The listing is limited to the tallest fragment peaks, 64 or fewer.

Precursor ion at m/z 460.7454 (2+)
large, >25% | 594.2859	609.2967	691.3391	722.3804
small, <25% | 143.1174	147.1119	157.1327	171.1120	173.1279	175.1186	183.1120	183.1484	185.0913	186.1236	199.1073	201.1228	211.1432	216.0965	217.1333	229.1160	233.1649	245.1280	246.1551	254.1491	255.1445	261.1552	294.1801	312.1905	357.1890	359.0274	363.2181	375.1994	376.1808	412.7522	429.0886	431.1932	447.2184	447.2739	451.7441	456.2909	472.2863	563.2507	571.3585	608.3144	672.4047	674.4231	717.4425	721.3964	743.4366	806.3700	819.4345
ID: TPLFSEAR [secure, 99%]
Mods: none; Molecular formula: C41H65N11O13; Precursor mass error: -0.1 ppm; Bonds covered: 6 of 7; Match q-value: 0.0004; Source protein: Acetyl-CoA carboxylase 2 (ACACB, O00763); Protein positions: 1396-1403; Precursor neutral mass: 919.476 Da; Peptide ends: one end was not made by the enzyme; Residues whose order the peaks leave open: F4-S5
Labelled peaks:
m/z 609.30: y(5)
m/z 722.38: y(6)
m/z 819.43: y(7)
m/z 171.11: a(2)
m/z 246.16: y(2)
m/z 199.11: b(2)
m/z 175.12: y(1)
m/z 312.19: b(3)
m/z 294.18: b(3)-H2O
m/z 375.20: y(3)
m/z 357.19: y(3)-H2O

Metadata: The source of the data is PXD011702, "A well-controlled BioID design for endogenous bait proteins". The biological material was derived from Homo sapiens. Sample details: strain: HCT116; material: cells; treatment: doxorubicin and biotin; dose: doxorubicin 1 µM; biotin 50 µM; time: 24 h; medium: McCoy's 5A with dialyzed FBS; extract: streptavidin enrichment of biotinylated proteins. Digestion protease: trypsin. MS used: Q Exactive. The software merged each recognised isotope cluster into one peak at charge 1.